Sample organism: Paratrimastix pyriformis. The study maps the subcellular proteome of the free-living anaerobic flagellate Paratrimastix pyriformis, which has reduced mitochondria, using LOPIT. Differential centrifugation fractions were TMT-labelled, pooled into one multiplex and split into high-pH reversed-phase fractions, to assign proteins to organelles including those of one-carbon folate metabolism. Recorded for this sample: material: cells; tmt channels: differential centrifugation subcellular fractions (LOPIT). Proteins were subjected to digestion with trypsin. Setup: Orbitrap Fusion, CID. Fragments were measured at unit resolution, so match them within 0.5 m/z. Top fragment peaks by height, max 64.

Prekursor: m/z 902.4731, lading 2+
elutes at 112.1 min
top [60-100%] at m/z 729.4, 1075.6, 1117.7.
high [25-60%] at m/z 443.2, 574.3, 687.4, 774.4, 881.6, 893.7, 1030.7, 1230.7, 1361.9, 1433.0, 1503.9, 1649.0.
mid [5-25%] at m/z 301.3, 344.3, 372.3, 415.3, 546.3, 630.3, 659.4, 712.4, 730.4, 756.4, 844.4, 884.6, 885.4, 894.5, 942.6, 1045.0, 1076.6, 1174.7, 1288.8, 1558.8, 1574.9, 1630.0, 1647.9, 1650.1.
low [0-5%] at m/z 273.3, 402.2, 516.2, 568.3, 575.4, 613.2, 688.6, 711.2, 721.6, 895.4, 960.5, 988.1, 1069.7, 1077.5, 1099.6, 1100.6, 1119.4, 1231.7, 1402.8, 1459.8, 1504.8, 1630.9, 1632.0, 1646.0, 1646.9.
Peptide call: (tmt)-AAAMLSWDVNNGVAR
Conf.: 0.99
Also possible: nothing close
PTMs: a TMT 6/10/11-plex tag on the N-terminus
Precursor error: +0.9 ppm
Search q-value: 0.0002
Species: Paratrimastix pyriformis
Assigned peaks:
273.3 a1
301.3 b1
344.3 a2
372.3 b2
402.2 y4
415.3 a3
443.2 b3
516.2 y5
546.3 a4
574.3 b4
575.4 b4 isotope
630.3 y6
659.4 a5
687.4 b5
688.6 b5 isotope
712.4 y7-NH3
729.4 y7
730.4 y7 isotope
756.4 b6-H2O
774.4 b6
844.4 y8
893.7 precursor-H2O 2+
942.6 b7-H2O
960.5 b7
1030.7 y9
1075.6 b8
1076.6 b8 isotope
1099.6 y10-H2O
1117.7 y10
1174.7 b9
1230.7 y11
1231.7 y11 isotope
1288.8 b10
1361.9 y12
1402.8 b11
1433.0 y13
1459.8 b12
1503.9 y14
1504.8 y14 isotope
1558.8 b13
1630.0 b14
1630.9 b14 isotope